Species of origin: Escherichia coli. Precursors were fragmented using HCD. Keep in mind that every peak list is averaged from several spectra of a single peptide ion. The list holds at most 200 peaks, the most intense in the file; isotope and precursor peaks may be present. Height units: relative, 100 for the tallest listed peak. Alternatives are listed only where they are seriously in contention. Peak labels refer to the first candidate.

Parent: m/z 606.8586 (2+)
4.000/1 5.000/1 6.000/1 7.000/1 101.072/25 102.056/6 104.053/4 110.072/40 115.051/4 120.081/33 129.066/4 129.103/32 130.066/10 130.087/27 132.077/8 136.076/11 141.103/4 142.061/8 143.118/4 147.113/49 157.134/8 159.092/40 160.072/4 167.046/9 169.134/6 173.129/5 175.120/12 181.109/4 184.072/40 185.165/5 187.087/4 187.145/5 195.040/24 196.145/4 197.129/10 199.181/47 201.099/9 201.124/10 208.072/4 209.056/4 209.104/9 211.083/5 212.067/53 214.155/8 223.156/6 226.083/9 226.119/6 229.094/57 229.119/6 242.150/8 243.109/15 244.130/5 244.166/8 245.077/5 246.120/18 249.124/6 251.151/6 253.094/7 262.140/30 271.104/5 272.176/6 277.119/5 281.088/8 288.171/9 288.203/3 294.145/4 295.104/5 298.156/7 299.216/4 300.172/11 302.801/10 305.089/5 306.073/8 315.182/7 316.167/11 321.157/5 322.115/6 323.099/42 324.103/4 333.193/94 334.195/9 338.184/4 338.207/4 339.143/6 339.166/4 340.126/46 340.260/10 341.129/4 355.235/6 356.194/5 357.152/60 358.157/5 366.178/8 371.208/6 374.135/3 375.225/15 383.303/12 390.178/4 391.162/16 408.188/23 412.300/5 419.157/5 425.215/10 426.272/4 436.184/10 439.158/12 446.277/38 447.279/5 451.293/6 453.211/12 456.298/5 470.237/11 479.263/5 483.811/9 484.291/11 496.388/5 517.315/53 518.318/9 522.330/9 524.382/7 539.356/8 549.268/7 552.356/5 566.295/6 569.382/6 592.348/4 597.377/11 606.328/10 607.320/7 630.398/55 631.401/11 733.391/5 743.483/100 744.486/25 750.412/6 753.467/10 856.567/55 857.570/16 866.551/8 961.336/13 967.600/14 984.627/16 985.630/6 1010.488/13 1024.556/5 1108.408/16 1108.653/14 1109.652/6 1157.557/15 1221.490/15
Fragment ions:
147.113: y1+
333.193: y2+
446.277: y3+
517.315: y4+
630.398: y5+
743.483: y6+
856.567: y7+
984.627: y8+
229.094: b2+
357.152: b3+
470.237: b4+
129.103: y1-H2O+
130.087: y1-NH3+
315.182: y2-H2O+
316.167: y2-NH3+
967.600: y8-NH3+
211.083: b2-H2O+
212.067: b2-NH3+
339.143: b3-H2O+
340.126: b3-NH3+
453.211: b4-NH3+
566.295: b5-NH3+
750.412: b7-NH3+
201.099: a2+
214.155: QI-CO internal
242.150: QI internal
243.109: NQ internal
272.176: LW-CO internal
300.172: LW internal
340.260: ILL internal
355.235: QIL internal
356.194: NQI internal
371.208: ALW internal
484.291: LALW internal
101.072: Q immonium
159.092: W immonium
334.195: y2+ iso1
341.129: b3-NH3+ iso1
358.157: b3+ iso1
447.279: y3+ iso1
518.318: y4+ iso1
631.401: y5+ iso1
744.486: y6+ iso1
857.570: y7+ iso1
985.630: y8+ iso1
Best match: NNQILLALWK, probability 0.99
Formula: C57H93N15O14; Intensity explained: 52%; Residues whose order the peaks leave open: none